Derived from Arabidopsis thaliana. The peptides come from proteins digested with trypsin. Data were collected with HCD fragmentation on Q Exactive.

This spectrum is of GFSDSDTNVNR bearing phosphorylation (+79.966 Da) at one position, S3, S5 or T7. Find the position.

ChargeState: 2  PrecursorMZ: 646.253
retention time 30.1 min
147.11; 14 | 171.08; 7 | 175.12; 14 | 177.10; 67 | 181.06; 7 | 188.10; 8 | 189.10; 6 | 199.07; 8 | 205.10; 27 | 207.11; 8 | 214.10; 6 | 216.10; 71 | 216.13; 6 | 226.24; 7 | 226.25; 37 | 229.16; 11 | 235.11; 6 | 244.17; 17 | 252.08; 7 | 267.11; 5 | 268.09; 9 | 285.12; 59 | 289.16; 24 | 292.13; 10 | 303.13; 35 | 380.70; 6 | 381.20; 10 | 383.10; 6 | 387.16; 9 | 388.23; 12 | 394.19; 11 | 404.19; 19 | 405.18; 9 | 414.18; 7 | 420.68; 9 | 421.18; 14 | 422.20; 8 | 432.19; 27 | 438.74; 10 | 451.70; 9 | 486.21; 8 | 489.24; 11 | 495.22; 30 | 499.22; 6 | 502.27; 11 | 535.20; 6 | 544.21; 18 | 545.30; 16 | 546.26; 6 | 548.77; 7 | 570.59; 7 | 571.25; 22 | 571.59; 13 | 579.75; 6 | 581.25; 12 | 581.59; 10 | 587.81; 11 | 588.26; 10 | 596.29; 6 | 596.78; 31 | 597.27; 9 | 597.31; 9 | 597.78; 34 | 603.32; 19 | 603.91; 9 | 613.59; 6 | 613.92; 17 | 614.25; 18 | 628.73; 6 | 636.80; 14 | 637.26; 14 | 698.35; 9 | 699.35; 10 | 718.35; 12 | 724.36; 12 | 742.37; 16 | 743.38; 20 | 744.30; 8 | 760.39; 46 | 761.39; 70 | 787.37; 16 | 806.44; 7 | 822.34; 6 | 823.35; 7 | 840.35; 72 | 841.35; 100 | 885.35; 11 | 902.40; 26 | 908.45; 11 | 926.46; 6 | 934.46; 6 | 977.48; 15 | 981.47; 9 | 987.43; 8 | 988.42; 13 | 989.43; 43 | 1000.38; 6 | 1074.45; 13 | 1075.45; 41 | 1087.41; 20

Looking at b3 at 292.13, y7 at 885.35 and y8 at 1000.38, the match is with S5, not with S3. Localization to S5 is in line with y5 at 603.32 and y6 at 718.35; localization to T7 is not. The site is S5, and the peptide is written GFSDS(+79.97)DTNVNR.

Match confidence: 0.99
Fragment assignments: {"177.10": "a2", "989.43": "y9-H3PO4", "495.22": "y9-H3PO4(2+)", "205.10": "b2", "902.40": "y8-H3PO4", "289.16": "y2", "1087.41": "y9", "603.32": "y5", "544.21": "y9(2+)", "787.37": "y7-H3PO4", "175.12": "y1", "718.35": "y6", "388.23": "y3", "394.19": "y7-H3PO4(2+)", "502.27": "y4", "885.35": "y7", "292.13": "b3", "451.70": "y8-H3PO4(2+)", "597.27": "p-H3PO4(2+)", "535.20": "y9-H2O(2+)", "1000.38": "y8"}